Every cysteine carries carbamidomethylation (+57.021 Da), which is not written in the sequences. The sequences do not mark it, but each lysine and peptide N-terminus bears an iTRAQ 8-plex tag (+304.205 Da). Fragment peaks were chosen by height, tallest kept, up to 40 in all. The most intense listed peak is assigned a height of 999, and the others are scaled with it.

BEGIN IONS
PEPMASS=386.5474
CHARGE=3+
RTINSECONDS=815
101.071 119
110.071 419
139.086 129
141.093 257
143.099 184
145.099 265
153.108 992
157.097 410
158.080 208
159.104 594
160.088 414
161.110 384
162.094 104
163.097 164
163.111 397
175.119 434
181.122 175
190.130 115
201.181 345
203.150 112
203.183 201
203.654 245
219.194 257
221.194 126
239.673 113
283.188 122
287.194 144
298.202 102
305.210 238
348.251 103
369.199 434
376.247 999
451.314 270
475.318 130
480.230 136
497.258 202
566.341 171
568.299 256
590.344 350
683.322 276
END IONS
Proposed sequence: AVDAQGHR
Chance of being right: 99%
Mods: only the fixed ones | Monoisotopic mass: 1156.6256 Da | Precursor error: -4.5 ppm | Backbone bonds with an ion: 6 of 7 | Protein: Uncharacterized protein (C7M84_023860, A0A423U2P1) | Location: 58-65 | Taxon: Penaeus vannamei | Residues whose order the peaks leave open: G6-H7
Labelled peaks: {"101.071": "Q immonium", "110.071": "H immonium", "175.119": "y1", "305.210": "intact tag", "348.251": "a1", "369.199": "y3", "376.247": "b1", "475.318": "b2", "480.230": "y4-NH3", "497.258": "y4", "568.299": "y5", "590.344": "b3", "683.322": "y6"}

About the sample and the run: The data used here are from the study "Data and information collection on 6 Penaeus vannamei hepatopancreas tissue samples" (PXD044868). Taxonomy: Penaeus vannamei. Experimental condition: material: hepatopancreas; treatment: white spot syndrome virus infection; time: 12 h post infection. Proteins were cut into peptides with trypsin. Note that the instrument was Q Exactive HF.